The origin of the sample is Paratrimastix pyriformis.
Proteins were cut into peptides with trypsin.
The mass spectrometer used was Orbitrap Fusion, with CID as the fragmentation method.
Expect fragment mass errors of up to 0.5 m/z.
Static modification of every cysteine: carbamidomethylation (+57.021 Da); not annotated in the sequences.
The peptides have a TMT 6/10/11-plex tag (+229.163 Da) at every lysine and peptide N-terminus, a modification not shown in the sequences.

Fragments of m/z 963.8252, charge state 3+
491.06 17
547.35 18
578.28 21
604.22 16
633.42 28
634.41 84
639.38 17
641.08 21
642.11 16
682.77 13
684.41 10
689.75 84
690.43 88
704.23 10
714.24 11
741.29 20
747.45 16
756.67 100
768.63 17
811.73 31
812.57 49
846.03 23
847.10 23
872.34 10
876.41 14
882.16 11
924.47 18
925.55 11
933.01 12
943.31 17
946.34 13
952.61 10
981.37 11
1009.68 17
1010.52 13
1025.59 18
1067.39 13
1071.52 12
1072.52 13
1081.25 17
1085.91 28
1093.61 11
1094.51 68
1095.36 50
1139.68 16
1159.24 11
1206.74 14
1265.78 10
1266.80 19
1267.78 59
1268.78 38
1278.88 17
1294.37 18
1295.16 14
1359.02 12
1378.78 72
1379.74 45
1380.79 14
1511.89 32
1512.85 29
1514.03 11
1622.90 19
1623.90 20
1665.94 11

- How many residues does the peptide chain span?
  Length: 25 residues.

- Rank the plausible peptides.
  - LGGAIDPATNQPFPPLQAMYSGQMR [confident, 99%]

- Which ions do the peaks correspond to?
  y5 578.28; b11 2+ 634.41; y12 2+ 689.75; y6 741.29; b13-H2O 2+ 747.45; b13 2+ or b6 756.67; y14 2+ 811.73; y7 872.34; y15 2+ 876.41; y16 2+ 933.01; y8 943.31; b18 2+ 1009.68; b9 1025.59; y9 1071.52; b10 1139.68; b11 1267.78; b11 M+1 1268.78; y12 1378.78; y12 M+1 1379.74; b13 1511.89; b13 M+1 1512.85; y14 1622.90; y14 M+1 1623.90

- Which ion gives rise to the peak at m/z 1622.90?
  The ion at m/z 1622.90 is y14, corresponding to the last 14 residues (PFPPLQAMYSGQMR), charge 1+.